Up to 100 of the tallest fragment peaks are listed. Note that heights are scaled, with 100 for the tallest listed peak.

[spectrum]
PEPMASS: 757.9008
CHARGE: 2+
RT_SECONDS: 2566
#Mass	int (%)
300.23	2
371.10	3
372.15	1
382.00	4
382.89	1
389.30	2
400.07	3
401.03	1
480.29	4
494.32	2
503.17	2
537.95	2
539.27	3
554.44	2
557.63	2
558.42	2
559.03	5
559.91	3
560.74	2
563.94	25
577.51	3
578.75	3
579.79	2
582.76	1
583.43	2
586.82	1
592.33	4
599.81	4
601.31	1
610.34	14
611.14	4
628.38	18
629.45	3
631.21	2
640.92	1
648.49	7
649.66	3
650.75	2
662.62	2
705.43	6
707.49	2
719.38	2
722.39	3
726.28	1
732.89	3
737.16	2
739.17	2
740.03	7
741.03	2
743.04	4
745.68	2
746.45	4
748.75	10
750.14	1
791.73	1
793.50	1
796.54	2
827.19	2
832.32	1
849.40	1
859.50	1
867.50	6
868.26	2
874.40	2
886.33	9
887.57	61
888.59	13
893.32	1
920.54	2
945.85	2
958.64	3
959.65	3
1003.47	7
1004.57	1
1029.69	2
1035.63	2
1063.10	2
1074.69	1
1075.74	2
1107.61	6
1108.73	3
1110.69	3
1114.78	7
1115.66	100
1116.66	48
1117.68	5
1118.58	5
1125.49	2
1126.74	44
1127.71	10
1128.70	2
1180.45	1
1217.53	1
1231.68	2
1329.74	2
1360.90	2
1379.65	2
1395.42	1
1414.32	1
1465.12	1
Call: SETAPAAPAAPAPVEK[Label:13C(6)15N(2)] [near certain]
Modifications: a heavy SILAC label on K16; Elemental formula: C60[13C]6H107N15[15N]2O23; Calculated monoisotopic mass: 1513.7868 Da; Backbone bonds with an ion: 6 of 15; Protein match: Histone H1.3 (H1-3, P43277); Residues: 2-17; Organism: Mus musculus; Order taken from the database: S1-A4, P5-A6, P8-A9, P11-A12, P13-K16
What each peak is: 887.57 (y9), 1126.74 (y12), 563.94 (y12²⁺), 628.38 (b7), 610.34 (b7-H2O), 888.59 (y9 M+1), 748.75 (p-H2O²⁺), 1127.71 (y12 M+1), 648.49 (y6), 867.50 (b10), 480.29 (y4), 629.45 (b7 M+1), 958.64 (y10), 649.66 (y6 M+1), 539.27 (b6-H2O), 389.30 (b4), 300.23 (b3-H2O), 719.38 (y7), 1035.63 (b12)

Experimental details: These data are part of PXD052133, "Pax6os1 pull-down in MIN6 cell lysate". The sample was obtained from Mus musculus. Sample conditions: strain: MIN6; material: cell lysate; treatment: RNA pull-down; bait: Pax6os1 (heavy) mixed with Slc16a1 3' UTR control (light). Digestion: trypsin. For these measurements the instrument was Orbitrap Fusion and fragmentation was done by CID. MS2 resolution: low (0.5 m/z tolerance).